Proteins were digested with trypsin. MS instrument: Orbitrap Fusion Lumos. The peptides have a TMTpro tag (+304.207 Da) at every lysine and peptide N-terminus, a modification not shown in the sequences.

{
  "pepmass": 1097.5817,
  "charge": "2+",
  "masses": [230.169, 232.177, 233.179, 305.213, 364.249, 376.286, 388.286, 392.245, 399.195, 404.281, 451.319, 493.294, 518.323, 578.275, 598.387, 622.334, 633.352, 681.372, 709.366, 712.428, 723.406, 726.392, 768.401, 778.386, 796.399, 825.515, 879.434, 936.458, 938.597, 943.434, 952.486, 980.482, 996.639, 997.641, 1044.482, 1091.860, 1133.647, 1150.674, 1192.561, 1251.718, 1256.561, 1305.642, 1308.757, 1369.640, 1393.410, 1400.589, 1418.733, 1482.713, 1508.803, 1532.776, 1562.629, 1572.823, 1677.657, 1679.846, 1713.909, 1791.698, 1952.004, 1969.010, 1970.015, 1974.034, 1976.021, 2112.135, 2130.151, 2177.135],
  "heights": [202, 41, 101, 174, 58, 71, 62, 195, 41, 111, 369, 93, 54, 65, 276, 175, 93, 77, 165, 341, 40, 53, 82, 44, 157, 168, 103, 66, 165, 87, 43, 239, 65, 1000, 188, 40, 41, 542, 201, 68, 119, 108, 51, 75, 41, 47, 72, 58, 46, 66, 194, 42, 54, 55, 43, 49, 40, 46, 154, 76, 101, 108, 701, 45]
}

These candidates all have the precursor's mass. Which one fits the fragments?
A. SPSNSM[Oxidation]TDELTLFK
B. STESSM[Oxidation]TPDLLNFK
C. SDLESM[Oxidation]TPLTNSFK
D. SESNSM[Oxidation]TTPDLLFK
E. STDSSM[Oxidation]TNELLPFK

B, peptide STESSM[Oxidation]TPDLLNFK. Number of matched b and y ions: 3 for A, 17 for B, 3 for C, 3 for D and 4 for E.

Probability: 0.99
Fragment ions: 451.319 [y1]; 598.387 [y2]; 712.428 [y3]; 825.515 [y4]; 938.597 [y5]; 1150.674 [y7]; 1251.718 [y8]; 1572.823 [y11]; 392.245 [b1]; 493.294 [b2]; 622.334 [b3]; 709.366 [b4]; 796.399 [b5]; 943.434 [b6]; 1044.482 [b7]; 1256.561 [b9]; 1369.640 [b10]; 1133.647 [y7-NH3]; 778.386 [b5-H2O]; 879.434 [b6-CH4SO]; 980.482 [b7-CH4SO]; 1192.561 [b9-CH4SO]; 1305.642 [b10-CH4SO]; 1418.733 [b11-CH4SO]; 1532.776 [b12-CH4SO]; 1679.846 [b13-CH4SO]; 364.249 [a1]; 681.372 [a4]; 768.401 [a5]; 305.213 [cleaved tag]